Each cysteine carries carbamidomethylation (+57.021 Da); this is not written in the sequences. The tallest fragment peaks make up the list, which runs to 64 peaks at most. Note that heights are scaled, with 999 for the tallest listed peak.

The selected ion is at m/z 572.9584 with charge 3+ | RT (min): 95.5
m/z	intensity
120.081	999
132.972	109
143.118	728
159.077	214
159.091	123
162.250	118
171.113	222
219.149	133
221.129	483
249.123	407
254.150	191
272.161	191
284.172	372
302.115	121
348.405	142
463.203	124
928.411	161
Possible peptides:
1) TGIAVTFVDWDDLHK (confidence 90%)
Modifications: none
Chemical formula: C79H117N19O24
Calculated mass: 1715.8519 Da
Mass error: +0.9 ppm
Intensity explained: 87%
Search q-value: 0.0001
Measured neutral mass: 1715.853 Da
Matched peaks: 284.172 -> y2+, 928.411 -> y7+, 159.077 -> b2+, 272.161 -> b3+, 254.150 -> b3-H2O+, 143.118 -> internal GI-CO, 171.113 -> internal GI, 221.129 -> internal TF-CO, 249.123 -> internal TF, 302.115 -> internal DW, 120.081 -> imm(F), 159.091 -> imm(W)

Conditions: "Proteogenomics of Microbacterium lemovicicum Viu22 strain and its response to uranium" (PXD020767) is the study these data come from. Origin (species): Microbacterium sp. LEw-1055. Recorded for this sample: strain: Viu22. Proteolytic enzyme: trypsin. Acquired on Q Exactive HF.